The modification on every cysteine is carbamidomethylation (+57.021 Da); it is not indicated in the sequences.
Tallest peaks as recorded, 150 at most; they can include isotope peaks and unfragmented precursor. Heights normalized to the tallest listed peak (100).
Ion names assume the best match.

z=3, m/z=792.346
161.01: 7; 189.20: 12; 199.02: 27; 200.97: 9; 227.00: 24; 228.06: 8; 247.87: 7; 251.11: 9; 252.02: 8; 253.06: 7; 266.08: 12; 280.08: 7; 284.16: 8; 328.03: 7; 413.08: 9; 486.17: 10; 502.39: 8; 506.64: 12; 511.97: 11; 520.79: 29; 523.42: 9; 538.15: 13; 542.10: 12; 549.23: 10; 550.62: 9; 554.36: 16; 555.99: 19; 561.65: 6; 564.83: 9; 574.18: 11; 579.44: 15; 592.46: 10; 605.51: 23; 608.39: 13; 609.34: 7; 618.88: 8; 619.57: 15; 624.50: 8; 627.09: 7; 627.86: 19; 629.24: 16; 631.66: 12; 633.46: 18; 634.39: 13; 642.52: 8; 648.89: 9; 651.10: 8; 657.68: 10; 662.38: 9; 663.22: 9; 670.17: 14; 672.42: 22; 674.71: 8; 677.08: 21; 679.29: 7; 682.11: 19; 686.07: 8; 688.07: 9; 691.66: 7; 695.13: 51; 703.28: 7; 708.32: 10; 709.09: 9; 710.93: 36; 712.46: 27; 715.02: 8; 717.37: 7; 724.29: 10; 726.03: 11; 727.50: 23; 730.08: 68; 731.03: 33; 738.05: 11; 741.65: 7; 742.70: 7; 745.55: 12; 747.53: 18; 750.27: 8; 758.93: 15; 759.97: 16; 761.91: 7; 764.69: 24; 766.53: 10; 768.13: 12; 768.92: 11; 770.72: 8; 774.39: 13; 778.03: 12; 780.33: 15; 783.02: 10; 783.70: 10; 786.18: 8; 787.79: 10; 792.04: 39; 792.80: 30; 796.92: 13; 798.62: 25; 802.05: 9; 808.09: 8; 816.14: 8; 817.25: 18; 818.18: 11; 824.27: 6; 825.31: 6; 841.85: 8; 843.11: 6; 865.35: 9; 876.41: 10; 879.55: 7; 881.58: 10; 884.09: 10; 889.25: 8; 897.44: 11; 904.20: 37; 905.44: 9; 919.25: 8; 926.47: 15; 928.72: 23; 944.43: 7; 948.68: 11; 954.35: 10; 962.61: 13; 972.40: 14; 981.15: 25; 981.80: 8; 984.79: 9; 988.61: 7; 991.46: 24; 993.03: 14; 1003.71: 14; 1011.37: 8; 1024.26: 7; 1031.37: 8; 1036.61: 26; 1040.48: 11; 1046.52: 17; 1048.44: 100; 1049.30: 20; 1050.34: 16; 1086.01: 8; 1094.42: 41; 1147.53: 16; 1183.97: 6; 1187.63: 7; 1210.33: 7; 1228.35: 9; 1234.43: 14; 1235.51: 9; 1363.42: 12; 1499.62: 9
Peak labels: 542.10 -> y(5), 629.24 -> y(6), 730.08 -> y(7), 817.25 -> y(8), 904.20 -> y(9), 991.46 -> y(10), 1048.44 -> y(11), 1147.53 -> y(12), 574.18 -> y(12)++, 1234.43 -> y(13), 1363.42 -> y(14), 1499.62 -> y(15), 750.27 -> y(15)++, 808.09 -> y(16)++, 981.15 -> y(20)++, 1094.42 -> y(22)++, 506.64 -> b(10)++, 1228.35 -> b(12), 1031.37 -> y(11)-NH3, 1210.33 -> b(12)-H2O, 770.72 -> b(16)-H2O++, 161.01 -> a(2), 731.03 -> y(7) isotope, 818.18 -> y(8) isotope, 1049.30 -> y(11) isotope, 1235.51 -> y(13) isotope
Proposed sequence: STPESGDSDK[Label:13C(6)15N(2)]ESVGSSSTSNEGGR[Label:13C(6)15N(4)]
Probability: 0.99
Mods: a heavy SILAC label on K10 and a heavy SILAC label on R24
Monoisotopic mass: 2374.0123 Da
Taxon: Homo sapiens
Precursor neutral mass: 2374.016 Da
Residues whose order the peaks leave open: S1-T2, P3-E4, S5-S8, N20-R24

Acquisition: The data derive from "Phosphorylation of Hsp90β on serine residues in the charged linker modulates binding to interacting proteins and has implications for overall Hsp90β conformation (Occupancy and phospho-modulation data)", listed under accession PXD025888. Species sampled: Homo sapiens. The instrument used was Orbitrap Fusion. Fragment masses are of low resolution, good to about 0.5 m/z.